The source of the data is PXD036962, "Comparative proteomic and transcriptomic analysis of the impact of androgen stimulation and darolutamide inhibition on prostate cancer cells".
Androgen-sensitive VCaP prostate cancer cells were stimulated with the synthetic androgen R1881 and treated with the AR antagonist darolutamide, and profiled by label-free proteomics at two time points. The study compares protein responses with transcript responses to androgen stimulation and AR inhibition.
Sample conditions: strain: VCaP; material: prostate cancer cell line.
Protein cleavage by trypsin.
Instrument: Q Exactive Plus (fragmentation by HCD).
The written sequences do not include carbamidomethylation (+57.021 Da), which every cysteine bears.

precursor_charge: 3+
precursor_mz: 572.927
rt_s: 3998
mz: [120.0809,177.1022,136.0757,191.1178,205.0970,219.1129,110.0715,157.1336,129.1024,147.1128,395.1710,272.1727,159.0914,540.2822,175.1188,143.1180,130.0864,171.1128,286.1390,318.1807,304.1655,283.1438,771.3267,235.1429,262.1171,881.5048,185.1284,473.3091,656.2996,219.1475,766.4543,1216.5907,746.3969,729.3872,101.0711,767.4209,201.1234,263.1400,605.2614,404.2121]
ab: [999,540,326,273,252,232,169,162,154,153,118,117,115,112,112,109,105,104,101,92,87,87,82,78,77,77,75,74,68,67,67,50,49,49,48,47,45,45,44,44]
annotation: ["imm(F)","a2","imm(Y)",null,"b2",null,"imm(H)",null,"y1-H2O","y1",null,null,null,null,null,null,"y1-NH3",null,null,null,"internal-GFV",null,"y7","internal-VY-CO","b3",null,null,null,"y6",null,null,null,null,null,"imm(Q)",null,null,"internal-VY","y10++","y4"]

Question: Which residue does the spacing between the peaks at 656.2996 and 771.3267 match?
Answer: Observed difference: 115.0271. Matching residue: asparagine (N) with deamidation. Residue mass: 115.0269.

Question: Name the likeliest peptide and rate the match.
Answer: GFGFVYFQN[+0.9840]HDAADK - very high

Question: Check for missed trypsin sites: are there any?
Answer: No, none.